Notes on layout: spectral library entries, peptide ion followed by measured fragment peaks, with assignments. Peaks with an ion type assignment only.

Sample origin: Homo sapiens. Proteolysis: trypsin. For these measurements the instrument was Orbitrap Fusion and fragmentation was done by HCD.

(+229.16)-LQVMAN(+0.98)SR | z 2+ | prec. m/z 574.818
158.092 / 8 "y1-NH3"
175.119 / 15 "y1"
230.170 / 35 "tag ion"
244.139 / 2 "y2-H2O"
245.124 / 6 "y2-NH3"
262.150 / 100 "y2"
315.258 / 8 "a1"
343.253 / 9 "b1"
359.167 / 3 "y3-H2O"
377.174 / 5 "y3"
443.318 / 3 "a2"
471.312 / 20 "b2"
542.382 / 5 "a3"
570.380 / 15 "b3"
701.419 / 8 "b4"
772.462 / 4 "b5"
887.480 / 15 "b6"
Confidence: confident, 99%

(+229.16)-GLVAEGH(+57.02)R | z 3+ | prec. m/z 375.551
158.092 / 11 "y1-NH3"
175.119 / 46 "y1"
185.103 / 14 "y2^2"
213.614 / 12 "y3^2"
230.170 / 70 "tag ion"
252.111 / 15 "internal GH(+57.02)"
269.130 / 11 "y4-H2O^2"
287.191 / 50 "b1"
369.196 / 6 "y2"
372.280 / 46 "a2"
400.275 / 100 "b2"
426.220 / 30 "y3"
471.348 / 10 "a3"
499.344 / 44 "b3"
537.253 / 10 "y4-H2O"
538.241 / 6 "y4-NH3"
555.260 / 27 "y4"
570.381 / 12 "b4"
609.278 / 6 "y5-NH3"
626.298 / 22 "y5"
Confidence: fairly confident, 90%

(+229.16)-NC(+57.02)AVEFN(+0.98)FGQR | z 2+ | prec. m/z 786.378
120.080 / 10 "Imm-F"
175.119 / 16 "y1"
230.170 / 100 "tag ion"
344.211 / 7 "b1"
504.243 / 7 "b2"
507.266 / 50 "y4"
547.288 / 5 "a3"
575.278 / 10 "b3"
622.291 / 5 "y5"
674.352 / 7 "b4"
803.391 / 10 "b5"
1065.481 / 10 "b7"
Confidence: confident, 99%

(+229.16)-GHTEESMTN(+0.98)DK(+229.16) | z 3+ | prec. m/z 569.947
212.628 / 29 "b2^2"
230.170 / 76 "tag ion"
231.097 / 10 "internal TE"
254.147 / 50 "b3-H2O^2"
263.152 / 39 "b3^2"
287.190 / 14 "b1"
318.668 / 37 "b4-H2O^2"
327.673 / 67 "b4^2"
376.275 / 94 "y1"
383.188 / 20 "b5-H2O^2"
392.195 / 54 "b5^2"
396.256 / 19 "a2"
424.250 / 77 "b2"
426.705 / 68 "b6-H2O^2"
435.711 / 47 "b6^2"
491.302 / 82 "y2"
525.297 / 24 "b3"
606.328 / 100 "y3"
654.340 / 28 "b4"
707.376 / 73 "y4"
755.390 / 12 "a5"
783.380 / 23 "b5"
838.424 / 10 "y5"
842.422 / 13 "a6"
852.403 / 23 "b6-H2O"
870.417 / 20 "b6"
Confidence: confident, 99%

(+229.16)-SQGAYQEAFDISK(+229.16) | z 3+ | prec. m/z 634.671
120.080 / 50 "Imm-F"
136.075 / 80 "Imm-Y"
201.124 / 6 "internal IS"
219.113 / 5 "internal AF"
230.170 / 55 "tag ion"
240.098 / 4 "internal QE-H2O"
258.109 / 11 "internal QE"
263.102 / 8 "internal FD"
292.129 / 12 "internal YQ"
317.201 / 5 "b1"
334.141 / 6 "internal AFD"
376.275 / 49 "y1"
445.262 / 6 "b2"
463.307 / 78 "y2"
502.281 / 22 "b3"
545.325 / 12 "a4"
573.318 / 100 "b4"
576.392 / 32 "y3"
691.416 / 37 "y4"
708.389 / 9 "a5"
736.380 / 50 "b5"
836.439 / 6 "a6"
838.484 / 18 "y5"
864.440 / 27 "b6"
909.519 / 6 "y6"
965.481 / 5 "a7"
993.478 / 15 "b7"
1064.513 / 9 "b8"
Confidence: confident, 99%